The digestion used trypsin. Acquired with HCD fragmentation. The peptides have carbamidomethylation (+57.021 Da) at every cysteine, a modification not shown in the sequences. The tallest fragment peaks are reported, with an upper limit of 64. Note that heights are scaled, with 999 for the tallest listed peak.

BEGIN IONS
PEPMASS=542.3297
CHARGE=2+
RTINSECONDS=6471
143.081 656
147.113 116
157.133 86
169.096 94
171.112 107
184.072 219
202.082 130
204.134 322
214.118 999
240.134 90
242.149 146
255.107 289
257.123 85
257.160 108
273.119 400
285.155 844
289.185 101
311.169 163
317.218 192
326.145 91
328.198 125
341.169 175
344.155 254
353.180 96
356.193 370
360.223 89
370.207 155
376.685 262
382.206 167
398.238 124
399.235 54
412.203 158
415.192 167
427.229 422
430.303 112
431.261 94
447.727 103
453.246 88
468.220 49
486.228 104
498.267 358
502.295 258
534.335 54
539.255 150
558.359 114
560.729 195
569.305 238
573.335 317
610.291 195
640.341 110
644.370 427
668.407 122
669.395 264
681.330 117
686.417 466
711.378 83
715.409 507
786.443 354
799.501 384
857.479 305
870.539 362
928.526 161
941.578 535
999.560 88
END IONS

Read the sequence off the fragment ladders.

Given a precursor m/z of 542.3297 and a charge of 2+, the neutral mass equals 1082.645 Da.

y-ion series, C-terminus onward, starting at 19.018 (water plus a proton):
y1 147.113: +128.095 = K
y2 204.134: +57.021 = G
y3 317.218: +113.084 = L/I
y4 430.303: +113.085 = L/I
y5 558.359: +128.056 = Q
y6 686.417: +128.058 = Q
y7 799.501: +113.084 = L/I
y8 870.539: +71.038 = A
y9 941.578: +71.039 = A
What remains between the final y ion and the whole peptide (MH+)? 142.07 = tentatively A + A

Reading from the N-terminal end, the b series starts at a proton (1.007):
b? 143.081: +142.074 = tentatively A + A
b? 214.118: +71.037 = A
b? 285.155: +71.037 = A
b? 398.238: +113.083 = L/I

Result: [gap 142.074]AALQQLLGK, incomplete where a mass is shown. L is written for L/I.

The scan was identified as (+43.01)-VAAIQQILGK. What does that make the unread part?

142.074 Da is (+43.01)-V, whose residues add up to 142.074.
Its calculated mass is 1082.645 Da, and the precursor gives 1082.645.

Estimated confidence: confident
Peaks accounted for: y1 147.113, y2 204.134, y3 317.218, y4 430.303, y5 558.359, y6 686.417, y7 799.501, y8 870.539, y9 941.578, b1 143.081, b2 214.118, b3 285.155, b4 398.238, y6-NH3 669.395, a3 257.160, int IQQ 370.207